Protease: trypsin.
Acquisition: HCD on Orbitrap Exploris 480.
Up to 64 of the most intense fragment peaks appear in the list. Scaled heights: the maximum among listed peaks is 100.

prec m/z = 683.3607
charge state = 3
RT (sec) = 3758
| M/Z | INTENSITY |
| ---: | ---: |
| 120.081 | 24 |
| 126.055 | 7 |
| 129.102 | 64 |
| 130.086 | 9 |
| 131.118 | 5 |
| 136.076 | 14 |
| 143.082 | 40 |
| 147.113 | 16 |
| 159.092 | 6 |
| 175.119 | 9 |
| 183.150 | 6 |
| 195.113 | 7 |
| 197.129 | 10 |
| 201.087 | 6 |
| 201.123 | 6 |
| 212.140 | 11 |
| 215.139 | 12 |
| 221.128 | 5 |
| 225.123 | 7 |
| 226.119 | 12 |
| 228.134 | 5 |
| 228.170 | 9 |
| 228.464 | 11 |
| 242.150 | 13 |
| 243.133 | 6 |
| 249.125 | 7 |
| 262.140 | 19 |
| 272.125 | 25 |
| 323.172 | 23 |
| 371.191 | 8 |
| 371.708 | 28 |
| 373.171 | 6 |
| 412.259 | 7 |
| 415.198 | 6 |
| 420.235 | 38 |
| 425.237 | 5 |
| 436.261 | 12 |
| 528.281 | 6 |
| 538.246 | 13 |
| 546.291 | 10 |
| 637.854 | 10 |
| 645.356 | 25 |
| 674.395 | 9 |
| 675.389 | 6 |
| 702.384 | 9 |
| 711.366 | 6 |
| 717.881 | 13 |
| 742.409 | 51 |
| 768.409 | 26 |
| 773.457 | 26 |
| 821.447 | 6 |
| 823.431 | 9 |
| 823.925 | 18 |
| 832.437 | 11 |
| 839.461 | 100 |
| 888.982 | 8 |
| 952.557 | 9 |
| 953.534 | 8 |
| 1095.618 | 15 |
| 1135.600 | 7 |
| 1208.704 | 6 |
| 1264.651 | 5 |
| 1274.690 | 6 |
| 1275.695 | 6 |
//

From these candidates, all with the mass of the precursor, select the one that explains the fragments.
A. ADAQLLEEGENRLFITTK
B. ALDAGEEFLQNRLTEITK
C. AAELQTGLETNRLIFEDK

Answer: C (AAELQTGLETNRLIFEDK).

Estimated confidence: secure, 99%
Annotated peaks: {"y_1+ +K": 147.113, "y_2+ +D": 262.140, "y_4+ +FE": 538.246, "y_9+": 1135.600, "y_10+ +E": 1264.651, "y_12++ +GL": 717.881, "y_13++ +T": 768.409, "y_14++ +Q": 832.437, "y_15++ +L": 888.982, "b_2+ +AA": 143.082, "b_3+ +E": 272.125, "y_1-H2O+": 129.102, "y_1-NH3+": 130.086, "y_3-H2O+": 373.171, "y_14-H2O++": 823.431, "y_14-NH3++": 823.925, "internal ELQ": 371.191, "Imm-F": 120.081}
Probable second peptide in the scan: VKPTFSLPPQLPPPVNTSK (3+), giving b_2+ 228.170, y_6+ 645.356, y_7+ 742.409, b_7+ 773.457, y_8+ 839.461, b_10+ 1095.618, b_11+ 1208.704